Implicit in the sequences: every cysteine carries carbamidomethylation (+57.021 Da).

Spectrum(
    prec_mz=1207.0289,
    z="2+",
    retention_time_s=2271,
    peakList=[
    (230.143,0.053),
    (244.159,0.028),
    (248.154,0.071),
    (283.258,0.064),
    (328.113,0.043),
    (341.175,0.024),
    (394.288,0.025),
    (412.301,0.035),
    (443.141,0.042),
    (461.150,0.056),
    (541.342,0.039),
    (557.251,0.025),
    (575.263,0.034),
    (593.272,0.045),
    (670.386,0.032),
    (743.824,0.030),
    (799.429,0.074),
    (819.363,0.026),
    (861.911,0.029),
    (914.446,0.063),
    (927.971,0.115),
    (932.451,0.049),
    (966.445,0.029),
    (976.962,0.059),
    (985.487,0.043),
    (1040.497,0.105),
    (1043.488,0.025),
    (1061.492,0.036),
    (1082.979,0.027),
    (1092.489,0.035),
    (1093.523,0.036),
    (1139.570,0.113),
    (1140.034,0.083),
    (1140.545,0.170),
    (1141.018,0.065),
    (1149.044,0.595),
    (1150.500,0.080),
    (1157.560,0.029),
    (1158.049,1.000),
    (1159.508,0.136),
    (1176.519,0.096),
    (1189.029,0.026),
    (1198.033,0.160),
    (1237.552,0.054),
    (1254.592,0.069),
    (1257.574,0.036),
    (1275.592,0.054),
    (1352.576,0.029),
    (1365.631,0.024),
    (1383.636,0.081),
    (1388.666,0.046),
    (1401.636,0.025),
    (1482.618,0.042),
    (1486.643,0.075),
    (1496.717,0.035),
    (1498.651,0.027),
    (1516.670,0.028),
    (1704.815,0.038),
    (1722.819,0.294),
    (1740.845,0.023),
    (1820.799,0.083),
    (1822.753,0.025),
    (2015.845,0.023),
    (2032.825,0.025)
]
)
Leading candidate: ESEDK(+4.03)PEIEDVGS(+79.97)DEEEEK(+4.03)K(+4.03), firm
Modified residues: a SILAC label on K5, phosphorylation on S13, a SILAC label on K19 and a SILAC label on K20
Theoretical neutral mass: 2412.0494 Da
Matched intensity: 69%
Bond coverage: 13 of 19
Protein match: Heat shock protein HSP 90-alpha (HSP90AA1, P07900)
Protein positions: 251-270
Species: Homo sapiens
Order not fixed by the main ion series: E1-D4, P6-E7, G12-S13
Marked peaks: precursor-H3PO4++ 1158.049; y15-H3PO4 1722.819; precursor-H2O++ 1198.033; b10-NH3 1159.508; y16-H3PO4++ 927.971; y10-H3PO4 1139.570; y9-H3PO4 1040.497; b10 1176.519; y15 1820.799; y12-H3PO4 1383.636; y6 799.429; internal DK(+4.03) 248.154; y11-H3PO4 1254.592; y2 283.258; y7 914.446; y16++ 976.962; b4 461.150; b11 1275.592; y10 1237.552; b8 932.451; b5 593.272; b3-H2O 328.113; y17-H3PO4++ 985.487; b4-H2O 443.141; y4 541.342; b11-H2O 1257.574; b9 1061.492; y19-H3PO4++ 1093.523; y3 412.301; y13-H3PO4 1496.717; b5-H2O 575.263; y5 670.386; y15-H3PO4++ 861.911; y11 1352.576; b14-H3PO4 1516.670; b19-H3PO4++ 1082.979; b7 819.363; b9-H2O 1043.488; b13-H3PO4 1401.636; y3-H2O 394.288; b18-H3PO4 2032.825

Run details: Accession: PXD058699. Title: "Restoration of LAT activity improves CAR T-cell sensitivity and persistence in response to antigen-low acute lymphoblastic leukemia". The sample originates from Homo sapiens. The sample: strain: Jurkat (CD22BBz CAR clone) co-incubated with NALM6; material: cells; time: 15 min co-incubation; extract: phosphopeptides (TiO2 and Fe-NTA enrichment); fraction: high pH fraction 5. Digestion protease: trypsin. Acquired on Q Exactive HF-X with HCD.